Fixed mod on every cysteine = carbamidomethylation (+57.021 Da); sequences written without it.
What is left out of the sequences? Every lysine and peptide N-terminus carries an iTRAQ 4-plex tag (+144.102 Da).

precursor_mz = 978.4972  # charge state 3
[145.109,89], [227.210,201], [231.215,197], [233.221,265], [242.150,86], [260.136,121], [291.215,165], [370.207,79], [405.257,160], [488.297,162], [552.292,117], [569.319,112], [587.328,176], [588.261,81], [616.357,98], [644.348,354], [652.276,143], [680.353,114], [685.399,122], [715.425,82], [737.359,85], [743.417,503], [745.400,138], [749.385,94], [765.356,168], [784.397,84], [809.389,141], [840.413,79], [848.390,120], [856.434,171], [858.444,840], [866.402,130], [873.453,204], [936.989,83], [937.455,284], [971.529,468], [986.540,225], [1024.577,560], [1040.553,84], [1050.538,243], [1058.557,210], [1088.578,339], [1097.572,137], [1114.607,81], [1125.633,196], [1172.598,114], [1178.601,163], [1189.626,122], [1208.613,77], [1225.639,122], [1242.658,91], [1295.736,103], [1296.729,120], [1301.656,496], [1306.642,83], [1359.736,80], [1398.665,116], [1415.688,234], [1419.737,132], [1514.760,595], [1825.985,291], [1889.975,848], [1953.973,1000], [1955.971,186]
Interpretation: LNSQGVDLSNENVLQQLQEQM(ox)NK, probability 0.99
Modifications: oxidation on M21; Formula: C116[13C]6H205N35[15N]2O44S; Mass error: -3.6 ppm; Order not shown by the fragments: L1-Q4
Fragment matches:
- 858.444: b7
- 1514.760: b13
- 743.417: b6
- 1301.656: b11
- 971.529: b8
- 644.348: b5
- 937.455: y6
- 1050.538: y7
- 1415.688: b12
- 986.540: y7-CH4SO
- 1058.557: b9
- 873.453: y6-CH4SO
- 587.328: b4
- 291.215: y1
- 1178.601: y8
- 488.297: y3-CH4SO
- 405.257: y2
- 809.389: y5
- 745.400: y5-CH4SO
- 1419.737: y10
- 552.292: y3
- 1398.665: b12-NH3
- 1172.598: b10
- 680.353: y4
- 569.319: b4-H2O
- 616.357: a5
- 1242.658: y9-CH4SO
- 145.109: tag ion
- 242.150: internal LQ
- 1040.553: b9-H2O
- 1306.642: y9
- 715.425: a6
- 370.207: internal LQQ
Further peaks fit a co-eluting peptide: DTSM(ox)GLTPLEGLVM(ox)GTR, charge 2, m/z 977.49; its peaks: b5 652.276, b6 765.356, b7 866.402, y10 1088.578, y11 1189.626, y13 1359.736

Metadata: The sample was prepared from Neisseria gonorrhoeae. Conditions of this sample: material: cells; medium: GC agar; time: 20 h growth; extract: whole-cell lysate, tryptic peptides; itraq channels: reference strain ATCC 49226 (114) and three cephalosporin-resistant clinical isolates (115, 116, 117). The proteins had been digested by trypsin. The peptides were measured on Q Exactive.